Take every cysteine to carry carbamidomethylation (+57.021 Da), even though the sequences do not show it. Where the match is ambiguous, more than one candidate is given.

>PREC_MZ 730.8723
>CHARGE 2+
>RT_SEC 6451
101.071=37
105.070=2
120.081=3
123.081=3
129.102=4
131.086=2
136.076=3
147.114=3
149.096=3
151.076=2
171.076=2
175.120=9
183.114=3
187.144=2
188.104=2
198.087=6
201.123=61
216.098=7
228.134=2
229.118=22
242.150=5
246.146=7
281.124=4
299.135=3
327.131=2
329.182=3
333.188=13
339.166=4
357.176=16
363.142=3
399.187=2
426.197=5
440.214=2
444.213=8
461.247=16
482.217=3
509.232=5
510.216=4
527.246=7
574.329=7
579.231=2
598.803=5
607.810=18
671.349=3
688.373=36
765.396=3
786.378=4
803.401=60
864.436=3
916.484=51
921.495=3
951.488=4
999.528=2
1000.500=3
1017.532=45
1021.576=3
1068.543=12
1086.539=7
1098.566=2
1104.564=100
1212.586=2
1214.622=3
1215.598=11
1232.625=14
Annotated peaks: 101.071 [imm Q], 175.120 [y1], 188.104 [internal-QS-CO], 198.087 [internal-QS-H2O], 201.123 [a2], 216.098 [internal-QS], 228.134 [internal-NI], 229.118 [b2], 242.150 [internal-LQ], 329.182 [a3], 333.188 [y3], 339.166 [b3-H2O], 357.176 [b3], 426.197 [b4-H2O], 444.213 [b4], 461.247 [y4], 527.246 [b5-H2O], 574.329 [y5], 607.810 [y11-H2O(2+)], 671.349 [y6-NH3], 688.373 [y6], 786.378 [y7-NH3], 803.401 [y7], 916.484 [y8], 999.528 [y9-H2O], 1000.500 [b9], 1017.532 [y9], 1104.564 [y10], 1214.622 [y11-H2O], 1232.625 [y11]
Sequence: DLQSTLDNIQSAR
Match probability: 0.99
Elemental formula: C59H101N19O24
Calculated mass: 1459.7267 Da
Precursor mass error: +2.3 ppm
Share of listed intensity explained: 82%
Backbone bonds with an ion: 10 of 12

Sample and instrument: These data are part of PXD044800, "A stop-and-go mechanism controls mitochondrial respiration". The sample material stems from Saccharomyces cerevisiae. Sample conditions: material: mitochondria. Proteins were proteolysed with trypsin. Mass spectrometer used: Orbitrap Exploris 480.